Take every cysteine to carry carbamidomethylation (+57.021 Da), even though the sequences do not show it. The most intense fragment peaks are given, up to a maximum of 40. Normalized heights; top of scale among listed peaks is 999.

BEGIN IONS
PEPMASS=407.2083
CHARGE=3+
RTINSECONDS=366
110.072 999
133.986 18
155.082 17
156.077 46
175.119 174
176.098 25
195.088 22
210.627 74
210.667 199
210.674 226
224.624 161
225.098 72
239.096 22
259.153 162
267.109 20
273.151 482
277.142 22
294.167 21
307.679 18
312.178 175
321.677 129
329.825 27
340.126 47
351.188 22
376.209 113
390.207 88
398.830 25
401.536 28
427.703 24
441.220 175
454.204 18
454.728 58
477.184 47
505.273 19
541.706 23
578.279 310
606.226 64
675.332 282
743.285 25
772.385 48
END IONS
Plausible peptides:
1) HRGPPPHEHR, probability 90%
Molecular formula: C52H78N22O13
Theoretical neutral mass: 1218.6119 Da
Precursor error: -7.2 ppm
Share of listed intensity explained: 71%
Cleavages seen: 8 of 9
Precursor neutral mass: 1218.603 Da
Residues whose order the peaks leave open: H1-R2
Assigned peaks: y1+ at 175.119 | y2+ at 312.178 | y3+ at 441.220 | y4+ at 578.279 | y5+ at 675.332 | y6+ at 772.385 | b2+ at 294.167 | b3+ at 351.188 | b3++ at 176.098 | b4++ at 224.624 | b5++ at 273.151 | b6++ at 321.677 | b7++ at 390.207 | b8++ at 454.728 | b2-NH3+ at 277.142 | p-NH3+++ at 401.536 | internal GP at 155.082 | internal HE at 267.109 | Imm-H at 110.072

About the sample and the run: The biological material was derived from Homo sapiens. Recorded for this sample: strain: U2OS; material: cells; extract: SUMO-modified peptides enriched; method: Q Exactive HF, fractionated; fraction: fraction 1. Fragment ions were generated by HCD.